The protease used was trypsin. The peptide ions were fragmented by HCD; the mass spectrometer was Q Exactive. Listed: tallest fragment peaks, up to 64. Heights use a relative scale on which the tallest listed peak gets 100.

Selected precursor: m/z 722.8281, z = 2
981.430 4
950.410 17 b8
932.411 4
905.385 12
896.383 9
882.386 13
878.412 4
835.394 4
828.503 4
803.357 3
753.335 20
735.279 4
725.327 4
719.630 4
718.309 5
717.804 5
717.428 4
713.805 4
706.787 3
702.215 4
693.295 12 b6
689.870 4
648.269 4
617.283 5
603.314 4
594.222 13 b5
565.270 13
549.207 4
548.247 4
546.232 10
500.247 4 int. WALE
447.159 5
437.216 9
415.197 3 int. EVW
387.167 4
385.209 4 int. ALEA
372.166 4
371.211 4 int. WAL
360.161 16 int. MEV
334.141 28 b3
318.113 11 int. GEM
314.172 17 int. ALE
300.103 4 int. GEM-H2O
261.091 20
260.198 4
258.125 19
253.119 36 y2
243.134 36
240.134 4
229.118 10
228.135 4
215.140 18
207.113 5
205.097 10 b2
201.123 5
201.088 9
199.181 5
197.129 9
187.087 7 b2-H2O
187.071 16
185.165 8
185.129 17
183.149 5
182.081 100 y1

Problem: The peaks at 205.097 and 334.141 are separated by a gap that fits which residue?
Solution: For a gap of 129.044, the match is glutamate (E), with residue mass 129.043.

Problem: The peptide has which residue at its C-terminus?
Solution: Tyrosine, i.e. Y.

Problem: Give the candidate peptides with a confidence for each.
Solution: {"FGEMEVWALEAY": "99%"}

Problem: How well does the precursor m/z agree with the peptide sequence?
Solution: theoretical_mz=722.8263; error=+2.5 ppm.

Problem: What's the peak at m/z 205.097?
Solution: m/z 205.097 is labelled b2, which refers to the first 2 residues (FG), charge 1+.